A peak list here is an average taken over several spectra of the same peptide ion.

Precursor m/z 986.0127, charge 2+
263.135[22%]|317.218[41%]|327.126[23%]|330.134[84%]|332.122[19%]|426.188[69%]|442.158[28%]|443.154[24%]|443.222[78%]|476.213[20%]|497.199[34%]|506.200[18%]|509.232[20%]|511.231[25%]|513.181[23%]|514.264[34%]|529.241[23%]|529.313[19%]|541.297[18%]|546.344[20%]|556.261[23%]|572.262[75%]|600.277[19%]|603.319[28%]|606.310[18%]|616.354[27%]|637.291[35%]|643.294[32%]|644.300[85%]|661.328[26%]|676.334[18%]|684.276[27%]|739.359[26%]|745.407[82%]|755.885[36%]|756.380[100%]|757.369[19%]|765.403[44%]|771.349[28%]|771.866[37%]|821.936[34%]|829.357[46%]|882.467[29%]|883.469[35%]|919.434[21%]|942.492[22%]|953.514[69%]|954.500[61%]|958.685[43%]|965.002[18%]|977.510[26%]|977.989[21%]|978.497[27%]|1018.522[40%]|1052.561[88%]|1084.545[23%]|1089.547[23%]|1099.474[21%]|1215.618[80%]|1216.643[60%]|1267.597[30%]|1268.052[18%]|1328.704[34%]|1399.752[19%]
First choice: SGNAIEAIYVAHEADLLGK - 99%
Modified residues: none
Formula: C87H139N23O29
Theoretical neutral mass: 1970.0109 Da
Intensity explained: 50%
Backbone bonds with an ion: 13 of 18
Residues whose order the peaks leave open: G2-A4, A14-D15, L17-K19
Interpreted peaks: internal-YV = 263.14; y3 = 317.22; b4 = 330.13; b5-17 = 426.19; b5 = 443.22; b6 = 572.26; y6 = 616.35; b7 = 643.29; b8-17 = 739.36; y7 = 745.41; y14-18^2+ = 755.89; b8 = 756.38; b15^2+ = 771.35; y8 = 882.47; b9 = 919.43; y18^2+ = 942.49; y9 = 953.51; precursor-17^2+ = 977.51; b10 = 1018.52; y10 = 1052.56; b11 = 1089.55; y11 = 1215.62; y12 = 1328.70; y13 = 1399.75

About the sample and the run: Source species: Zea mays. Fragmented using CID.